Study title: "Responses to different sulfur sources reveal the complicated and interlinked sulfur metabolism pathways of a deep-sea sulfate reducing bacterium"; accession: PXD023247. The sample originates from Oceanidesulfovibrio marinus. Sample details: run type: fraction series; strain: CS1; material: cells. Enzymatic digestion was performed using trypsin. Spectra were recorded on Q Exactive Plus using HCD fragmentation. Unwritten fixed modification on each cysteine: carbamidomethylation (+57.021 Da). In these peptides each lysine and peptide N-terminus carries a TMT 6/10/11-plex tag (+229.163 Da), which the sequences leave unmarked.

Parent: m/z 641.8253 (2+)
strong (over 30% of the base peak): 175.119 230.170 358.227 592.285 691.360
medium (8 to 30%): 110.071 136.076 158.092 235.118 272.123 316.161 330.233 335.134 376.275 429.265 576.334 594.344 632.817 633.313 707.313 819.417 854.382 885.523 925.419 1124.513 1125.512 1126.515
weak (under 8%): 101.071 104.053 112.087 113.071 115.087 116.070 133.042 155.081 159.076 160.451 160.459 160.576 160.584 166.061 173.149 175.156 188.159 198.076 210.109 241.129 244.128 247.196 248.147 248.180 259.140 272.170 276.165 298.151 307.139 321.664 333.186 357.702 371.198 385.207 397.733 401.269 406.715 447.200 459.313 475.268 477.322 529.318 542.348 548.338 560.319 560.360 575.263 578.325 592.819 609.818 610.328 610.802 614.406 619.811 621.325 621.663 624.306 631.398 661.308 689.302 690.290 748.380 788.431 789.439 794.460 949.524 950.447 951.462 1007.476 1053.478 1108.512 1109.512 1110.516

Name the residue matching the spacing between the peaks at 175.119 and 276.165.
They sit 101.046 apart, and that matches threonine (T) (residue mass 101.048).

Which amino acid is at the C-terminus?
Arginine (R).

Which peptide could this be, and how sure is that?
QAFDGAMGTR
Conf.: 0.99

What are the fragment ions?
m/z 592.285: y6
m/z 691.360: b4
m/z 230.170: whole tag
m/z 358.227: b1
m/z 175.119: y1
m/z 429.265: b2
m/z 707.313: y7
m/z 576.334: b3
m/z 925.419: y9
m/z 316.161: y3-NH3
m/z 819.417: b6
m/z 330.233: a1
m/z 158.092: y1-NH3
m/z 633.313: precursor-NH3 2+
m/z 854.382: y8
m/z 632.817: precursor-H2O 2+
m/z 950.447: b7
m/z 259.140: y2-NH3
m/z 104.053: immonium M
m/z 748.380: b5
m/z 112.087: immonium R-NH3
m/z 689.302: y7-H2O
m/z 447.200: y4-NH3
m/z 1007.476: b8
m/z 548.338: a3
m/z 401.269: a2
m/z 333.186: y3
m/z 159.076: internal GT
m/z 690.290: y7-NH3
m/z 575.263: y6-NH3
m/z 101.071: immonium Q
m/z 276.165: y2

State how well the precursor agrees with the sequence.
Expected m/z 641.8242; deviation +1.7 ppm.